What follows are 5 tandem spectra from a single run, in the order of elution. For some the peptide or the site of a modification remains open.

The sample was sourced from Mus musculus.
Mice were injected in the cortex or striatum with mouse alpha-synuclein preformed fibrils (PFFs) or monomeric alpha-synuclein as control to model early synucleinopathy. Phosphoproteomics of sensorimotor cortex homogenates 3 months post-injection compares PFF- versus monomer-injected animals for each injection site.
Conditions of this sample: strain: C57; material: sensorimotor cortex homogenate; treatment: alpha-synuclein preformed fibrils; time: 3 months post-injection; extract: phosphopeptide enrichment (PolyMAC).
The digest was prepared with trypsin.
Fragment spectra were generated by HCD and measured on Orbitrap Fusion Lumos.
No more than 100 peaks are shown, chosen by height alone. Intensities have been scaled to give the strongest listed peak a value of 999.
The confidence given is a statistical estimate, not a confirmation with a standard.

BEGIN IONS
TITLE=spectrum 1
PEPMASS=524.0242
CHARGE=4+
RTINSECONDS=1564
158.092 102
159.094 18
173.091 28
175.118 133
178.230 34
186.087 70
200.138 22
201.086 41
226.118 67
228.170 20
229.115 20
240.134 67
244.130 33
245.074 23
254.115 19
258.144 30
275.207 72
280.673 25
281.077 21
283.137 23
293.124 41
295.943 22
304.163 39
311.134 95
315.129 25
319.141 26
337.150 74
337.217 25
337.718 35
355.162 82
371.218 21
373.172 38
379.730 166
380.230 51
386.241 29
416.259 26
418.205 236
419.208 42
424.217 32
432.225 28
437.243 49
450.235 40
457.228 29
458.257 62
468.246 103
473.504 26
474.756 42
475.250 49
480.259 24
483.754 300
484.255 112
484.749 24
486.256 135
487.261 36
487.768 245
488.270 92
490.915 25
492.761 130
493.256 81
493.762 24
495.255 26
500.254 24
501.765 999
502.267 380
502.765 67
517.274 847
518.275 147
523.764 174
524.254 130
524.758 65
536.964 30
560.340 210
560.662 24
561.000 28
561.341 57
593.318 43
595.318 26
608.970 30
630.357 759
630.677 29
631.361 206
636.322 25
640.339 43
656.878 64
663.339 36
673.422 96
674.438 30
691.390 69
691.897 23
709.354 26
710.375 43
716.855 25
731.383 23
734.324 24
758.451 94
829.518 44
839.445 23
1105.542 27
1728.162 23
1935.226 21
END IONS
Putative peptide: no confident match

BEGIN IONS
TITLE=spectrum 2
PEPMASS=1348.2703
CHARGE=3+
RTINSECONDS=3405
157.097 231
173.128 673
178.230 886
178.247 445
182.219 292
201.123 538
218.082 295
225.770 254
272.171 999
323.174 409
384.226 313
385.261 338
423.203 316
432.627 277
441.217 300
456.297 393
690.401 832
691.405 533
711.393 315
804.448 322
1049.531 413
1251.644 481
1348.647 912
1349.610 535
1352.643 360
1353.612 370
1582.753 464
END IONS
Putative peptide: TVVGPSVAPGNTAPS(ph)PSSPTS(ph)PTPDGTASSEMNNPHAIPR
Posterior probability: 0.10
Runners-up: TVVGPSVAPGNTAPSPSS(ph)PTS(ph)PTPDGTASSEMNNPHAIPR (prob. 0.05); TVVGPSVAPGNTAPS(ph)PSS(ph)PTSPTPDGTASSEMNNPHAIPR (prob. 0.05)
Positional isomers that this scan does not fully resolve.
Interpreted peaks for the first candidate:
157.097: int VG
173.128: a2
201.123: b2
272.171: y2
385.261: y3
456.297: y4
690.401: y6
691.405: y6 iso1
711.393: b8
804.448: y7
1049.531: y9
1352.643: y12

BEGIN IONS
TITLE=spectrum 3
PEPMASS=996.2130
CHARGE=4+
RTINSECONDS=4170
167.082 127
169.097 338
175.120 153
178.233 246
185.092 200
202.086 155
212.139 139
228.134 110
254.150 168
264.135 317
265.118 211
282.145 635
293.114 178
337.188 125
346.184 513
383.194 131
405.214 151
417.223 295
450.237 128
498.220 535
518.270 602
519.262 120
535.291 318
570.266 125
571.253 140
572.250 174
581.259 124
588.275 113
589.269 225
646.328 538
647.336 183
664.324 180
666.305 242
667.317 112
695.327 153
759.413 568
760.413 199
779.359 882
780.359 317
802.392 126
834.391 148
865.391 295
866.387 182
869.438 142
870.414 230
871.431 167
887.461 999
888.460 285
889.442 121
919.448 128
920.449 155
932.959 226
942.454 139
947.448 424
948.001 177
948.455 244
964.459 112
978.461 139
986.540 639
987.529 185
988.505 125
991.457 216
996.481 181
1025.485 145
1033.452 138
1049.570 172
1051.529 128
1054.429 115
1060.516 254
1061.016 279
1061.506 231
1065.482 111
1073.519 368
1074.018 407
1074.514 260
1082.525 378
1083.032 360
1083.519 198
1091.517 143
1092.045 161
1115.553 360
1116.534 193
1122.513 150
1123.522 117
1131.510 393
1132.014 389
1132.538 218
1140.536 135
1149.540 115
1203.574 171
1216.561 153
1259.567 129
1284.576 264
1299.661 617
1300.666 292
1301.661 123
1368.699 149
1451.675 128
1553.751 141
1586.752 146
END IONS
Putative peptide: QYLNSPPSPGVEDPAPAPPSPGVC(cam)TS(ph)PSEVQLQTAGGGR
Posterior probability: 0.45
Runners-up: QYLNSPPSPGVEDPAPAPPS(ph)PGVC(cam)TSPSEVQLQTAGGGR (prob. 0.35)
Positional isomers that this scan does not fully resolve.
Interpreted peaks for the first candidate:
175.120: y1
254.150: int PGV
264.135: a2
282.145: int SPP
337.188: int PAPA
346.184: y4
383.194: int PGVE
405.214: b3
417.223: y5
450.237: int PAPPS
498.220: int PGVED
518.270: y6
519.262: b4
535.291: int PPSPGV
588.275: b5-H2O
589.269: b5-NH3
646.328: y7
647.336: y7 iso1
759.413: y8
760.413: y8 iso1
887.461: y9
888.460: y9 iso1
986.540: y10
1082.525: y22-H3PO4 2+
1083.032: y22-H3PO4 2+ iso1
1122.513: y22-H2O 2+
1131.510: y22 2+
1132.014: y22 2+ iso1
1299.661: y13
1300.666: y13 iso1
1301.661: y13 iso2
1368.699: y14-H3PO4

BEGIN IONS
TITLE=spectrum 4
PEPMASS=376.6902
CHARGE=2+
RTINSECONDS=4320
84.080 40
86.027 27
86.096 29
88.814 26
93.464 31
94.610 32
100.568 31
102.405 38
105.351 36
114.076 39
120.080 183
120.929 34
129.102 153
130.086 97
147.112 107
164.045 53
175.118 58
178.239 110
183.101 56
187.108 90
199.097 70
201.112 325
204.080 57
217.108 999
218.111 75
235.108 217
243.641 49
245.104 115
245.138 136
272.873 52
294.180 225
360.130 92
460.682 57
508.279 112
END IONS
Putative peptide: none found

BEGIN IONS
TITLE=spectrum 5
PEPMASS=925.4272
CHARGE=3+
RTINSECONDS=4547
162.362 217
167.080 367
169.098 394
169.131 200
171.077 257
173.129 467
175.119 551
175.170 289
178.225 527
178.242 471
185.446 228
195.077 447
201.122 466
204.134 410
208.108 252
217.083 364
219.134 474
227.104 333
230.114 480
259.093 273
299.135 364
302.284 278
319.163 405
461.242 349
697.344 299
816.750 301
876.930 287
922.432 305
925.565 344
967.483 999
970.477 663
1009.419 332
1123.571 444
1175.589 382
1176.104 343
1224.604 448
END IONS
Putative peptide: not identified